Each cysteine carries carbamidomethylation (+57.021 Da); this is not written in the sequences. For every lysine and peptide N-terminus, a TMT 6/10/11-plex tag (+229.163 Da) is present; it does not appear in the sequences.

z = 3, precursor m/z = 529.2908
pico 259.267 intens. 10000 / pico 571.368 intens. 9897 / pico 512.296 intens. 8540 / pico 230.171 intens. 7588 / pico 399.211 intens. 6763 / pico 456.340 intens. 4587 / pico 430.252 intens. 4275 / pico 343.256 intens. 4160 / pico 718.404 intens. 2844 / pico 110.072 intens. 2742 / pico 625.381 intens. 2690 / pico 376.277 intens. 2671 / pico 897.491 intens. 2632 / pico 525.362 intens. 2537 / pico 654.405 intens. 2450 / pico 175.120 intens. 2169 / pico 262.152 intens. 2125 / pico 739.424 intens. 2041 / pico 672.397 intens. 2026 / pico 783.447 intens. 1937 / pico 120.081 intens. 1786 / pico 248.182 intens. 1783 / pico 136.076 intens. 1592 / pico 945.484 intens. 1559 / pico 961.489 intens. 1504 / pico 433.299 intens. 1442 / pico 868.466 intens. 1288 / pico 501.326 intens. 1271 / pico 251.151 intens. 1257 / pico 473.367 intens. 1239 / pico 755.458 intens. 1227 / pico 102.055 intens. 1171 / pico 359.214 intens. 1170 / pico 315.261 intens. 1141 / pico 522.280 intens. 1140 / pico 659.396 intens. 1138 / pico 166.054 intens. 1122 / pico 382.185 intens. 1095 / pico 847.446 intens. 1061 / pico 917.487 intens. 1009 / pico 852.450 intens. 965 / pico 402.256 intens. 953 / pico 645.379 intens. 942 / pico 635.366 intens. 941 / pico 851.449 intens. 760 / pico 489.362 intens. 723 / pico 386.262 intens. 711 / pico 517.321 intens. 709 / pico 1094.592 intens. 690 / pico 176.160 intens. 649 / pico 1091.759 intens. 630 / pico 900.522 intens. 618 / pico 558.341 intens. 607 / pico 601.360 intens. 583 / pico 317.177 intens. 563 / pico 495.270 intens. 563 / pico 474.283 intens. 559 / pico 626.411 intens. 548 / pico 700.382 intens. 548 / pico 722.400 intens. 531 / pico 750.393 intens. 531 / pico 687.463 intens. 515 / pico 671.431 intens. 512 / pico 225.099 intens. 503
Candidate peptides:
1. LLN[+0.9840]M[+15.9949]ENILHSR	0.99
Mods: deamidation on N3 and oxidation on M4
Molecular formula: C65[13C]4H117N18[15N]O21S
Precursor mass error: +0.6 ppm
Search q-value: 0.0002
From protein: Negative regulator of genetic competence ClpC/MecB (clpC, P37571)
Species: Bacillus subtilis
Observed mass: 1584.851 Da
Annotation:
pico 259.267 intens. 10000 "none" / pico 571.368 intens. 9897 "b3" / pico 512.296 intens. 8540 "y4" / pico 230.171 intens. 7588 "intact tag" / pico 399.211 intens. 6763 "y3" / pico 456.340 intens. 4587 "b2" / pico 430.252 intens. 4275 "none" / pico 343.256 intens. 4160 "b1" / pico 718.404 intens. 2844 "b4" / pico 110.072 intens. 2742 "imm H" / pico 625.381 intens. 2690 "y5" / pico 376.277 intens. 2671 "none" / pico 897.491 intens. 2632 "b6-64" / pico 525.362 intens. 2537 "none" / pico 654.405 intens. 2450 "b4-64" / pico 175.120 intens. 2169 "y1" / pico 262.152 intens. 2125 "y2" / pico 739.424 intens. 2041 "y6" / pico 672.397 intens. 2026 "none" / pico 783.447 intens. 1937 "b5-64" / pico 120.081 intens. 1786 "none" / pico 248.182 intens. 1783 "none" / pico 136.076 intens. 1592 "none" / pico 945.484 intens. 1559 "none" / pico 961.489 intens. 1504 "b6" / pico 433.299 intens. 1442 "none" / pico 868.466 intens. 1288 "y7" / pico 501.326 intens. 1271 "none" / pico 251.151 intens. 1257 "int(LH)" / pico 473.367 intens. 1239 "none" / pico 755.458 intens. 1227 "none" / pico 102.055 intens. 1171 "imm E" / pico 359.214 intens. 1170 "none" / pico 315.261 intens. 1141 "a1" / pico 522.280 intens. 1140 "none" / pico 659.396 intens. 1138 "none" / pico 166.054 intens. 1122 "none" / pico 382.185 intens. 1095 "y3-17" / pico 847.446 intens. 1061 "b5" / pico 917.487 intens. 1009 "none" / pico 852.450 intens. 965 "none" / pico 402.256 intens. 953 "none" / pico 645.379 intens. 942 "none" / pico 635.366 intens. 941 "none" / pico 851.449 intens. 760 "y7-17" / pico 489.362 intens. 723 "none" / pico 386.262 intens. 711 "none" / pico 517.321 intens. 709 "none" / pico 1094.592 intens. 690 "none" / pico 176.160 intens. 649 "none" / pico 1091.759 intens. 630 "none" / pico 900.522 intens. 618 "none" / pico 558.341 intens. 607 "none" / pico 601.360 intens. 583 "none" / pico 317.177 intens. 563 "none" / pico 495.270 intens. 563 "y4-17" / pico 474.283 intens. 559 "none" / pico 626.411 intens. 548 "none" / pico 700.382 intens. 548 "none" / pico 722.400 intens. 531 "y6-17" / pico 750.393 intens. 531 "none" / pico 687.463 intens. 515 "none" / pico 671.431 intens. 512 "none" / pico 225.099 intens. 503 "int(HS)"

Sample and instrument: Organism(s): Bacillus subtilis PY79. Recorded for this sample: strain: PY79; material: mature spores; extract: high pH reversed-phase peptide fraction; fraction: 4. Proteins were cut into peptides with trypsin. Instrument = Orbitrap Fusion.